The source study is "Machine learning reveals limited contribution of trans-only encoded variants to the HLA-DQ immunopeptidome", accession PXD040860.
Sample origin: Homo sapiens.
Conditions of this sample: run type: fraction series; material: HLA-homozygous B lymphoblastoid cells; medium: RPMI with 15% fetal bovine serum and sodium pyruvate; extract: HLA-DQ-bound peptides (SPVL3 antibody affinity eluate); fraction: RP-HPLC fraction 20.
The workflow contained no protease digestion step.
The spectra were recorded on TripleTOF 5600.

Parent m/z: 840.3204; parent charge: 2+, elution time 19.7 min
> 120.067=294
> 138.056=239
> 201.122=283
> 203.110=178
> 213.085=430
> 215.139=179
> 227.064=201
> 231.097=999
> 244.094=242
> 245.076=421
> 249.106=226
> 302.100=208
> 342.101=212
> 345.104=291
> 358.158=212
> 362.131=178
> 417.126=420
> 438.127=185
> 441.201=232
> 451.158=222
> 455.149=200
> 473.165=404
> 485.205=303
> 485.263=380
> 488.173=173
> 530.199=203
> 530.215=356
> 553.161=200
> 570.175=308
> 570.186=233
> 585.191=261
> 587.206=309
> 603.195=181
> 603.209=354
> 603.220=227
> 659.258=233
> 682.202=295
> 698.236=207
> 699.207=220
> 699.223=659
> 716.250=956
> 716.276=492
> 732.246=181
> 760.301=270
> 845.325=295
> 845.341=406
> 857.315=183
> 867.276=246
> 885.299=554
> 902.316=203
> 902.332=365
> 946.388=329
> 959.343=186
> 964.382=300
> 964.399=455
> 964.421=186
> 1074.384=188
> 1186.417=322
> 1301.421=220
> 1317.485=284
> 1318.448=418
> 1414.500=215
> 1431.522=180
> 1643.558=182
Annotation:
- 120.067: y1
- 249.106: y2
- 964.382: y8
- 345.104: b3
- 473.165: b4
- 587.206: b5
- 716.250: b6
- 902.332: b7
- 959.343: b8
- 1074.384: b9
- 1318.448: b11
- 1431.522: b12
- 231.097: y2-H2O
- 760.301: y7-H2O
- 946.388: y8-H2O
- 455.149: b4-H2O
- 570.175: b5-NH3
- 698.236: b6-H2O
- 699.223: b6-NH3
- 885.299: b7-NH3
- 1301.421: b11-NH3
- 1414.500: b12-NH3
- 244.094: internal-NE
- 245.076: internal-DE
- 302.100: internal-GDE
- 417.126: internal-GDED
Match: DDNQNEWGDEDLET
Posterior probability: 0.99
Modified residues: none | Molecular formula: C67H94N18O33 | Precursor error: +1.9 ppm | Intensity explained: 49% | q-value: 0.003 | Neutral mass: 1678.626 Da